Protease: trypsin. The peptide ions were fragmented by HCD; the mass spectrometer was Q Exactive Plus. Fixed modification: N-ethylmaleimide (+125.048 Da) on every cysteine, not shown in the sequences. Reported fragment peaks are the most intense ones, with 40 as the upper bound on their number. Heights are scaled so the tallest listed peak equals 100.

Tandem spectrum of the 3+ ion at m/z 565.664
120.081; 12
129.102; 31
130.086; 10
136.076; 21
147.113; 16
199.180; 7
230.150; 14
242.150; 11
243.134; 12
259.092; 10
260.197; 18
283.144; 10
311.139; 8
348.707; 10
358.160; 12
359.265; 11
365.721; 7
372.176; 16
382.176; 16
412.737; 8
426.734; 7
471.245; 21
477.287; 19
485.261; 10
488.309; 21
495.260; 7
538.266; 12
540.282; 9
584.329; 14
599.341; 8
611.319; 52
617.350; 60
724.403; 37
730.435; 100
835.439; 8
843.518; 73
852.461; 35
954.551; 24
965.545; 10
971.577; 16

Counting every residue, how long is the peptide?
14 residues.

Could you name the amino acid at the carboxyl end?
It is lysine (K).

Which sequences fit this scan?
TKFYALQILEEVIK (very strong)

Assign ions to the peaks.
y1 (147.113), y2 (260.197), y3 (359.265), y4 (488.309), y5 (617.350), y6 (730.435), y6^2+ (365.721), y7 (843.518), y8 (971.577), b2 (230.150), b4 (540.282), b5 (611.319), b6 (724.403), b7 (852.461), b7^2+ (426.734), b8 (965.545), y1-18 (129.102), y1-17 (130.086), y5-18 (599.341), y8-17 (954.551), y8-18^2+ (477.287), b7-17 (835.439), internal LQ (242.150), internal LE (243.134), internal EE (259.092), internal FY-28 (283.144), internal FY (311.139), internal EEV (358.160), internal LEE (372.176), internal FYA (382.176), internal LEEV (471.245), internal ILEE (485.261), internal FYAL (495.260), Imm-F (120.081), Imm-Y (136.076)

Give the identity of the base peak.
Assignment for m/z 730.435: y6, i.e. the last 6 residues (LEEVIK), charge 1+.

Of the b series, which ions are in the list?
b2, b4, b5, b6, b7 and b8.

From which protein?
Exportin-1 (emb, Q9TVM2), residues 72 to 85.

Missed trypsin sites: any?
1; cleavage was missed after K2.